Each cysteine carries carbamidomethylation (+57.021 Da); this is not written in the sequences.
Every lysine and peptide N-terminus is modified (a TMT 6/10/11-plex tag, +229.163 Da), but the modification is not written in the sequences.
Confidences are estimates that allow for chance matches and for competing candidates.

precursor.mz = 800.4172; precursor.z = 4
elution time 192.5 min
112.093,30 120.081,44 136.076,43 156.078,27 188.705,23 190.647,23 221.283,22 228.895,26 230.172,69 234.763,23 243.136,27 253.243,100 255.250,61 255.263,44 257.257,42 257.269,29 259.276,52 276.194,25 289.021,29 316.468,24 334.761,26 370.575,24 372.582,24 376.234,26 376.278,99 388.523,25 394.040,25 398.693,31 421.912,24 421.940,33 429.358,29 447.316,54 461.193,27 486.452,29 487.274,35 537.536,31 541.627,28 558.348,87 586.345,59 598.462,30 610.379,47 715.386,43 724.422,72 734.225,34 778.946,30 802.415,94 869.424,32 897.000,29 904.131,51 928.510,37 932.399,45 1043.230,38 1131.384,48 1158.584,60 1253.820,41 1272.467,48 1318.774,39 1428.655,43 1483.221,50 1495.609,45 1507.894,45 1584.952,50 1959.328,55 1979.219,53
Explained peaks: 120.081 imm(F), 136.076 imm(Y), 230.172 tag ion, 376.278 y1+, 447.316 y2+, 487.274 b2+, 558.348 a3+, 586.345 b3+, 610.379 y3+, 715.386 b4+, 724.422 y5+, 802.415 b5+, 1158.584 b9+
Match: EQVESLGGEFLEVGIQESGAGEGGYAK
Probability: 0.90
Modifications: only the fixed ones | Molecular formula: C134[13C]8H222N32[15N]2O49 | Calculated mass: 3197.6134 Da | Precursor mass error: +8.2 ppm | Backbone bonds with an ion: 9 of 26 | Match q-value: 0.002 | Protein: NAD(P) transhydrogenase, mitochondrial (MGAL_10B079845, A0A8B6HSX3) | Residues: 253-279 | Residues whose order the peaks leave open: E1-Q2, L6-E9, F10-E22

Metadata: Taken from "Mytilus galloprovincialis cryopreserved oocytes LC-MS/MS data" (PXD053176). Organism(s): Mytilus galloprovincialis. The digestion used trypsin. Analysis was carried out on LTQ Orbitrap Elite.